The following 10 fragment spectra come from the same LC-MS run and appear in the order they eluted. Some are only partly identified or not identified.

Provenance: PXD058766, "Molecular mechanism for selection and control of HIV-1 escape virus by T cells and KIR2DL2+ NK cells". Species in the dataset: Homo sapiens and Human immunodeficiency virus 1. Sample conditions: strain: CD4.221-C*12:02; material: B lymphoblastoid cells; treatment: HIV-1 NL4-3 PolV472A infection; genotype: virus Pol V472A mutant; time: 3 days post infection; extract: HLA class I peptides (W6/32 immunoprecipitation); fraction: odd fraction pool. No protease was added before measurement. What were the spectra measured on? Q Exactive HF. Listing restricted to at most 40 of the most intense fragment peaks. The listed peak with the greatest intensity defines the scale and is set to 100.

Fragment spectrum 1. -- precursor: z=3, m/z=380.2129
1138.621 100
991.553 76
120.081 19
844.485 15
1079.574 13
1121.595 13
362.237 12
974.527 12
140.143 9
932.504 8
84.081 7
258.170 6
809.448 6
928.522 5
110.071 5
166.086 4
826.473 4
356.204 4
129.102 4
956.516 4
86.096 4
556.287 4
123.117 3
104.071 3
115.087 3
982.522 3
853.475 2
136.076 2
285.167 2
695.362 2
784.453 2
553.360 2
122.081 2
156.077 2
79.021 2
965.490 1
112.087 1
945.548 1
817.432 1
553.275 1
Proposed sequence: RQAARSRFF, probability 0.90
Calculated mass: 1137.6156 Da
Fragment assignments:
precursor: 1138.621
imm F: 120.081
b7-NH3: 809.448
y1: 166.086
b7: 826.473
b3: 356.204
b8-NH3: 956.516
y4: 556.287
y8: 982.522
b2: 285.167
y5-NH3: 695.362
y8-NH3: 965.490
imm R-NH3: 112.087

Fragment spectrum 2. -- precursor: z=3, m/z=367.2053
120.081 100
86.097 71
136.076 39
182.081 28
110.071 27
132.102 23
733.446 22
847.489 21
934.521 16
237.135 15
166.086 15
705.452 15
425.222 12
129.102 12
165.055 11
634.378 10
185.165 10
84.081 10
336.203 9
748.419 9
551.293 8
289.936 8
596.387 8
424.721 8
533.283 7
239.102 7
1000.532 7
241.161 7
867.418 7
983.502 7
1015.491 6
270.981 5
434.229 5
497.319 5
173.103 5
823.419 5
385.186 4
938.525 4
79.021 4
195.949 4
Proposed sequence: VIRQVHNSF, probability 0.99
Calculated mass: 1098.5934 Da
Fragment assignments:
imm F: 120.081
imm L/I: 86.097
imm H: 110.071
b6: 733.446
b7: 847.489
b8: 934.521
int. VH: 237.135
y1: 166.086
a6: 705.452
a2: 185.165
b5: 596.387
y8: 1000.532
y8-NH3: 983.502
b4: 497.319

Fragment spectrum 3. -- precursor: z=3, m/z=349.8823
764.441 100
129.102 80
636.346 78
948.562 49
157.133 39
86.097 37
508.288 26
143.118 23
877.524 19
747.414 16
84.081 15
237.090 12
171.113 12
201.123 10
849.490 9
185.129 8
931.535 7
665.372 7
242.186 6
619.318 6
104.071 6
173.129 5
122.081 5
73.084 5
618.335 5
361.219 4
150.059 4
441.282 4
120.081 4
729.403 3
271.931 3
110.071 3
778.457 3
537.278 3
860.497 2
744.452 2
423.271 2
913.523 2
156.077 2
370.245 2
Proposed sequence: VAIKQFRSV, probability 0.99
Calculated mass: 1046.6237 Da
Fragment assignments:
y6: 764.441
y5: 636.346
y8: 948.562
int. AI-CO: 157.133
imm L/I: 86.097
y4: 508.288
a2: 143.118
y7: 877.524
y6-NH3: 747.414
imm K-NH3: 84.081
b2: 171.113
int. AI: 185.129
y8-NH3: 931.535
int. IK: 242.186
y5-NH3: 619.318
y5-H2O: 618.335
y3: 361.219
int. AIKQ: 441.282
imm F: 120.081
y7-NH3: 860.497
b8-NH3: 913.523
int. IKQ: 370.245

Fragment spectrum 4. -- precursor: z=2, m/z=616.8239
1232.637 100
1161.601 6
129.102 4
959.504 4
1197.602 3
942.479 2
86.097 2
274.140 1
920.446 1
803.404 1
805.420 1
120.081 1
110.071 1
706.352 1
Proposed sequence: GVRDVFERPSA, probability 0.90
Calculated mass: 1231.6309 Da
Fragment assignments:
precursor: 1232.637
a2: 129.102
b8: 959.504
b8-NH3: 942.479
y3: 274.140
y8: 920.446
b7: 803.404
y7: 805.420
imm F: 120.081
y6: 706.352

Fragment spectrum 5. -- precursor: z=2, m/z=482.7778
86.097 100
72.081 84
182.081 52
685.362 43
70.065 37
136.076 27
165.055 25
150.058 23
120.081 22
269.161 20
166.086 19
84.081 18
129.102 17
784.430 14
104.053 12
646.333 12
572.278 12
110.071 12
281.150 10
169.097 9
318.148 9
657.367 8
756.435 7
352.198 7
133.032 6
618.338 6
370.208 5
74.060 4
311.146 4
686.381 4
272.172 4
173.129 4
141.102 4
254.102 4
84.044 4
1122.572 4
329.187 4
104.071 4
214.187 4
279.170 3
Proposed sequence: TVKGQTAIF, probability 0.40
Fragment assignments:
imm L/I: 86.097
imm V: 72.081
imm F: 120.081
y1: 166.086
imm K-NH3: 84.081
a1: 74.060
b7: 686.381
a2: 173.129
imm Q-NH3: 84.044
y2: 279.170

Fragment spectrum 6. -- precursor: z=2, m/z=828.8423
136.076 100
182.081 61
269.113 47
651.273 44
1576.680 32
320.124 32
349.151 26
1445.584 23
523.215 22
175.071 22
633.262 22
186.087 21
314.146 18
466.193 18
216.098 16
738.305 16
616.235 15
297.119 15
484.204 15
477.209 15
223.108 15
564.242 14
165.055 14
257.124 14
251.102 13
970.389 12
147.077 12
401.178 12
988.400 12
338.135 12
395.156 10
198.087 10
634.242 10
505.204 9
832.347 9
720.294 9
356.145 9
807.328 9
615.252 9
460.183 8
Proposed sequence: SSYGQQSSYGQQSSY, probability 0.99
Calculated mass: 1655.6700 Da
Fragment assignments:
imm Y: 136.076
y1: 182.081
y2: 269.113
b6: 651.273
b3-H2O: 320.124
int. YGQ: 349.151
b5: 523.215
b2: 175.071
b6-H2O: 633.262
int. GQ: 186.087
int. GQQ: 314.146
y4-H2O: 466.193
int. QS: 216.098
b7: 738.305
y4: 484.204
int. YGQQ: 477.209
int. QQ: 257.124
y2-H2O: 251.102
b9-H2O: 970.389
a2: 147.077
int. GQQS: 401.178
b9: 988.400
b3: 338.135
b4: 395.156
int. QS-H2O: 198.087
b6-NH3: 634.242
b5-H2O: 505.204
y7: 832.347
b7-H2O: 720.294
y3: 356.145
b8-H2O: 807.328

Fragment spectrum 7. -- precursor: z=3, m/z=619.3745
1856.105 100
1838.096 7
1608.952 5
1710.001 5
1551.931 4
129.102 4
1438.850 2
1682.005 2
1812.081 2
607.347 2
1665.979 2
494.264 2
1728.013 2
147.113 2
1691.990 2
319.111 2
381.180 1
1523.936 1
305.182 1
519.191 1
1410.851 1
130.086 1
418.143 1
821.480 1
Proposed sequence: ATRLLAQTTLRNVLGTK, probability 0.90
Calculated mass: 1855.1003 Da
Fragment assignments:
precursor: 1856.105
b15: 1608.952
b16: 1710.001
b14: 1551.931
y1-H2O: 129.102
b13: 1438.850
a16: 1682.005
y11-NH3 2+: 607.347
y1: 147.113
b16-H2O: 1691.990
a14: 1523.936
y3: 305.182
a13: 1410.851
y1-NH3: 130.086

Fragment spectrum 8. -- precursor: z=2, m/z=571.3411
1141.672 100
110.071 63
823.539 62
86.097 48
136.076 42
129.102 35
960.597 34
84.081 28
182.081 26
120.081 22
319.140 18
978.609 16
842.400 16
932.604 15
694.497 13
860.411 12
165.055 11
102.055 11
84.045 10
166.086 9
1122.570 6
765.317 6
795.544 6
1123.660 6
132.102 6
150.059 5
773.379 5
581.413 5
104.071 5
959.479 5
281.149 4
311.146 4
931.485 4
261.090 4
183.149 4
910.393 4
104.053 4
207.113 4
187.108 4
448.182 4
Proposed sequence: VVRILLEHY, probability 0.50; alternatively VVRLLLEHY, probability 0.50
Fragment assignments, assuming the first:
precursor: 1141.672
imm H: 110.071
b7: 823.539
imm L/I: 86.097
imm Y: 136.076
b8: 960.597
y1: 182.081
y2: 319.140
a8: 932.604
b6: 694.497
imm E: 102.055
imm E-H2O: 84.045
a7: 795.544
b5: 581.413
y3: 448.182

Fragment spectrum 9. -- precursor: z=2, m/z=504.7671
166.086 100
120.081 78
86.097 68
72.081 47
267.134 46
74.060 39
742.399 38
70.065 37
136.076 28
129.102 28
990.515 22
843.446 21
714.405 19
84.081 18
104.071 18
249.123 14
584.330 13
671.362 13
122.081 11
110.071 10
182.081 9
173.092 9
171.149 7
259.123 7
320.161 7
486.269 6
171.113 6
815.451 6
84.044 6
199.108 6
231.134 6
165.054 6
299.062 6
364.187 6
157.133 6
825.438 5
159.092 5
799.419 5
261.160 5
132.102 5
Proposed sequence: VARAWSATF, probability 0.99
Calculated mass: 1007.5189 Da
Fragment assignments:
y1: 166.086
imm F: 120.081
imm V: 72.081
y2: 267.134
imm T: 74.060
b7: 742.399
b8: 843.446
a7: 714.405
y2-H2O: 249.123
b5: 584.330
b6: 671.362
int. AT: 173.092
y3-H2O: 320.161
b2: 171.113
a8: 815.451
b8-H2O: 825.438
imm W: 159.092

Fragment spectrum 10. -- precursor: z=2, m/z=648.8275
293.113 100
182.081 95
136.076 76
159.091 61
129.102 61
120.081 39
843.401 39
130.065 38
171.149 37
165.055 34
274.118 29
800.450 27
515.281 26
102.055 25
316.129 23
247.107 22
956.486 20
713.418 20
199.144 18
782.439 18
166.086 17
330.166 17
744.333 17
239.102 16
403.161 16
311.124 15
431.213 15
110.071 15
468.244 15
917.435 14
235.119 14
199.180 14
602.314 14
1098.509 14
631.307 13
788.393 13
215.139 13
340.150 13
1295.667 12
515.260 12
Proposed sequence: VVKDSALSWEY, probability 0.99
Calculated mass: 1295.6398 Da
Fragment assignments:
y2-H2O: 293.113
y1: 182.081
imm Y: 136.076
imm W: 159.091
a2: 171.149
int. SW: 274.118
b8: 800.450
imm E: 102.055
int. WE: 316.129
b7: 713.418
b2: 199.144
b8-H2O: 782.439
int. SWE: 403.161
y2: 311.124
y9: 1098.509